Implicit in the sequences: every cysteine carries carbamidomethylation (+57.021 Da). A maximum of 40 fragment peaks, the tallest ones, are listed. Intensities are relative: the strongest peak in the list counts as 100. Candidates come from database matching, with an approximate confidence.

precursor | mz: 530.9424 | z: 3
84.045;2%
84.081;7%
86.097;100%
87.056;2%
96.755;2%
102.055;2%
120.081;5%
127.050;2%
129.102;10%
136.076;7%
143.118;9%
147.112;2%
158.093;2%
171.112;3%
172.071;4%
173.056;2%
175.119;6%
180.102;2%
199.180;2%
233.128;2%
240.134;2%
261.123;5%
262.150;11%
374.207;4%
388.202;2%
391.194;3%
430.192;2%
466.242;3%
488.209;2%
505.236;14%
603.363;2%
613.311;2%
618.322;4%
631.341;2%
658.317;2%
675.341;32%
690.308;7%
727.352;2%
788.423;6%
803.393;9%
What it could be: {"GDEKPYIIGLNESR": "99%"}
Modifications: none
Bonds covered: 10 of 13
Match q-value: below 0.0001
Observed mass: 1589.805 Da
Order not fixed by the main ion series: G1-D2, E3-K4, P5-Y6
Peak assignments:
84.045;2% = immonium E-H2O
84.081;7% = immonium K-NH3
86.097;100% = immonium L/I
87.056;2% = immonium N
96.755;2% = unknown
102.055;2% = immonium E
120.081;5% = unknown
127.050;2% = unknown
129.102;10% = unknown
136.076;7% = immonium Y
143.118;9% = int(IG-CO)
147.112;2% = unknown
158.093;2% = y1-NH3
171.112;3% = int(IG)
172.071;4% = unknown
173.056;2% = b2
175.119;6% = y1
180.102;2% = unknown
199.180;2% = unknown
233.128;2% = int(PY-CO)
240.134;2% = unknown
261.123;5% = int(PY)
262.150;11% = y2
374.207;4% = int(PYI)
388.202;2% = unknown
391.194;3% = y3
430.192;2% = b4
466.242;3% = unknown
488.209;2% = y4-NH3
505.236;14% = y4
603.363;2% = unknown
613.311;2% = unknown
618.322;4% = y5
631.341;2% = unknown
658.317;2% = y6-NH3
675.341;32% = y6
690.308;7% = b6
727.352;2% = unknown
788.423;6% = y7
803.393;9% = b7

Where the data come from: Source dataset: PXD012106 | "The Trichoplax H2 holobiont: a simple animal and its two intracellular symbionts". The sample derives from Trichoplax sp. H2. The digesting enzyme was trypsin. Fragmentation was carried out by HCD, with Q Exactive as the instrument.